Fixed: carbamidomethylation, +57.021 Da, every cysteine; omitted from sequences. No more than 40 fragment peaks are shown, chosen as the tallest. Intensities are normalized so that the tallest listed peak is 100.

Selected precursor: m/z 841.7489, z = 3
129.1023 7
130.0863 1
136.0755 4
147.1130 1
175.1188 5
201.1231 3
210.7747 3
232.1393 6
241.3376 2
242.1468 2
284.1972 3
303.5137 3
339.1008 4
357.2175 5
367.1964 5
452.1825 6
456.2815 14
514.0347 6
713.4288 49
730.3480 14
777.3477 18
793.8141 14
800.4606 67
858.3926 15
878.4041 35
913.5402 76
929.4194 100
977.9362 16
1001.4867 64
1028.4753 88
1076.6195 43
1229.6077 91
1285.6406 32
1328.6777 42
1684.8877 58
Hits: unknown

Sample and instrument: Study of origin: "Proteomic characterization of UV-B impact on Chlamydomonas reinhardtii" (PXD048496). Organism: Chlamydomonas reinhardtii. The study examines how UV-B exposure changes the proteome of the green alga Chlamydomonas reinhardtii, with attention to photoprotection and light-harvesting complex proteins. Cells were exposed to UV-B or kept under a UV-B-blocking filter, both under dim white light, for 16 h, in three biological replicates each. Conditions of this sample: material: cells, membrane-enriched pellet; treatment: control (UV-B blocked); time: 16 h; medium: High Salt Medium. Enzyme: trypsin. Acquisition was done on Q Exactive HF.